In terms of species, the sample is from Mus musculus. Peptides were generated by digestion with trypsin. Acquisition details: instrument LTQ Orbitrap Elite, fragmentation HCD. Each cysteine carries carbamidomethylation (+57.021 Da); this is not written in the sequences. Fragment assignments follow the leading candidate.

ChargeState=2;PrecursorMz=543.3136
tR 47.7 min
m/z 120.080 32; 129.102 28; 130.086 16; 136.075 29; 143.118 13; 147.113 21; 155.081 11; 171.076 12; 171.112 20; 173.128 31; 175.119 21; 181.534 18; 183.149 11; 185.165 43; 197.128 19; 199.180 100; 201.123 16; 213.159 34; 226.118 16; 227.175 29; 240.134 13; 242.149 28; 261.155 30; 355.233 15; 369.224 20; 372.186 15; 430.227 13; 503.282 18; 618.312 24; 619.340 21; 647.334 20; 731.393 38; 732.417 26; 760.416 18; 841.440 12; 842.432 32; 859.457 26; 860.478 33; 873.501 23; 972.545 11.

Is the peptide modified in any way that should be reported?
None to report.

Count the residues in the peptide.
Number of residues: 9.

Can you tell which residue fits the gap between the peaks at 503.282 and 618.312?
Subtraction gives 115.030, which matches the residue mass of aspartate (D) (115.027).

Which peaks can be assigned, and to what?
y1 +K	147.113
y2 +N	261.155
y4 +LE	503.282
y5 +D	618.312
y6 +L	731.393
y7 +Q	859.457
y7²⁺	430.227
b2 +LL	227.175
b3 +Q	355.233
y1-H2O	129.102
y1-NH3	130.086
y3-H2O	372.186
y7-H2O	841.440
y7-NH3	842.432
a2	199.180
internal LQ	242.149

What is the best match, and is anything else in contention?
LLQLDLENK, probability 99%